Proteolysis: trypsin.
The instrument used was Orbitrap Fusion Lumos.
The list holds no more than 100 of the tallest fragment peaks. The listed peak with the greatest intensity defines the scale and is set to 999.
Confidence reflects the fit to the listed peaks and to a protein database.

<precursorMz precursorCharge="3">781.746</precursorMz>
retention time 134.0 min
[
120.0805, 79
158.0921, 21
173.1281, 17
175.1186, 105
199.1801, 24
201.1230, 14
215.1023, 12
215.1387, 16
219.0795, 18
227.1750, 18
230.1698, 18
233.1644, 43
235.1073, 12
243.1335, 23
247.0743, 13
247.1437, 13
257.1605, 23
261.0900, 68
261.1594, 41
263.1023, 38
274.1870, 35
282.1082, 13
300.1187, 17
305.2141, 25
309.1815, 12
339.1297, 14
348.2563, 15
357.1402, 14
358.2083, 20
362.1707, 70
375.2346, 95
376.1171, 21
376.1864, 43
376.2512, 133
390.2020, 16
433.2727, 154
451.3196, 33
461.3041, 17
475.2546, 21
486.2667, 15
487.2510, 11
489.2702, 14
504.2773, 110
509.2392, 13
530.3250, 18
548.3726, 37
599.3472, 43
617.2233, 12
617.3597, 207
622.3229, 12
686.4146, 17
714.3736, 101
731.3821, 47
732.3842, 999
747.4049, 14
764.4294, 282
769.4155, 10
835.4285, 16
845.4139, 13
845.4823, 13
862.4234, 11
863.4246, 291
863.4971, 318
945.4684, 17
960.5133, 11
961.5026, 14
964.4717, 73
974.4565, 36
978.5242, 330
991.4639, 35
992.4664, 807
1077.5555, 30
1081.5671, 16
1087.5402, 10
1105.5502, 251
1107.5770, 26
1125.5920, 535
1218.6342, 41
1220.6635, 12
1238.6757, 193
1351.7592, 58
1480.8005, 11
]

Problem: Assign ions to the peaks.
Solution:
  175.1186 y1
  274.1870 y2
  375.2346 y3
  504.2773 y4
  309.1815 y5^2
  764.4294 y6
  863.4971 y7
  978.5242 y8
  1125.5920 y9
  1238.6757 y10
  1351.7592 y11
  1480.8005 y12
  376.2512 b1
  433.2727 b2
  530.3250 b3
  617.3597 b4
  732.3842 b5
  863.4246 b6
  992.4664 b7
  1105.5502 b8
  1218.6342 b9
  158.0921 y1-17
  257.1605 y2-17
  358.2083 y3-17
  486.2667 y4-18
  487.2510 y4-17
  747.4049 y6-17
  845.4823 y7-18
  960.5133 y8-18
  961.5026 y8-17
  1107.5770 y9-18
  1220.6635 y10-18
  599.3472 b4-18
  714.3736 b5-18
  845.4139 b6-18
  974.4565 b7-18
  1087.5402 b8-18
  348.2563 a1
  835.4285 a6
  964.4717 a7
  1077.5555 a8
  173.1281 internal TV-28
  199.1801 internal LL-28
  201.1230 internal TV
  215.1023 internal DV
  215.1387 internal EL-28
  219.0795 internal DM-28
  227.1750 internal LL
  233.1644 internal LF-28
  235.1073 internal FD-28
  243.1335 internal EL
  247.0743 internal DM
  247.1437 internal VF
  261.0900 internal ME
  261.1594 internal LF
  263.1023 internal FD
  282.1082 internal PSD-18
  300.1187 internal PSD
  357.1402 internal GPSD
  362.1707 internal FDV
  376.1171 internal DME
  376.1864 internal LFD
  390.2020 internal FLE
  475.2546 internal LFDV
  489.2702 internal LLFD
  509.2392 internal FDVF
  120.0805 immonium F
  305.2141 cleaved tag

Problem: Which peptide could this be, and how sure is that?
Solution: [TMTpro]-AGPSDMELLFDVFLETVR
Estimated probability: 0.99

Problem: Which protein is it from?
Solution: Multifunctional protein CAD (Cad, B2RQC6), residues 341 to 358.